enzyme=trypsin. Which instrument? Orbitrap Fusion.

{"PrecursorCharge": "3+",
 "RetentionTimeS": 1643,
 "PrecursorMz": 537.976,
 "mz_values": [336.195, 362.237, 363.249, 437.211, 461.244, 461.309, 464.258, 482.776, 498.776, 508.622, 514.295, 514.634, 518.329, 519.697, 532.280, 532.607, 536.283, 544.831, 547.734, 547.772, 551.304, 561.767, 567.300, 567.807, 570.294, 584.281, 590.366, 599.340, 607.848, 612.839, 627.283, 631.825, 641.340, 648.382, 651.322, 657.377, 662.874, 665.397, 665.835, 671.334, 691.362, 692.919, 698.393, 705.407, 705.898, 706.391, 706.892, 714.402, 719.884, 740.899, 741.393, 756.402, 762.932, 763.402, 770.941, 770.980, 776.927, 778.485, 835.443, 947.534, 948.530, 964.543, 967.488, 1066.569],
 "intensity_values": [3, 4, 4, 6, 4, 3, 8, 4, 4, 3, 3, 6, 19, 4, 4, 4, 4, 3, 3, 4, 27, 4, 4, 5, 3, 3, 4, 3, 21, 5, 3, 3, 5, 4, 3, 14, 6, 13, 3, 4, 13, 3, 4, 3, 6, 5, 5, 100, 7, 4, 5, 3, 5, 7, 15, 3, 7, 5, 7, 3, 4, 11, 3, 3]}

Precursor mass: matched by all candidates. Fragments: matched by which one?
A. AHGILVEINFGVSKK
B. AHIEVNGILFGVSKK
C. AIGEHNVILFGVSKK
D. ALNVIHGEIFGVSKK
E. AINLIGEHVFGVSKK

It's D: ALNVIHGEIFGVSKK.

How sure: very high, 99%
Ion assignments:
362.237  y3
461.309  y4
518.329  y5
665.397  y6
778.485  y7
964.543  y9
482.776  y9 2+
551.304  y10 2+
607.848  y11 2+
657.377  y12 2+
714.402  y13 2+
770.941  y14 2+
648.382  b6
705.407  b7
947.534  b9
599.340  y11-NH3 2+
705.898  y13-NH3 2+
567.300  b11-H2O 2+
567.807  b11-NH3 2+
437.211  int. IHGE
464.258  int. NVIH
948.530  b9 13C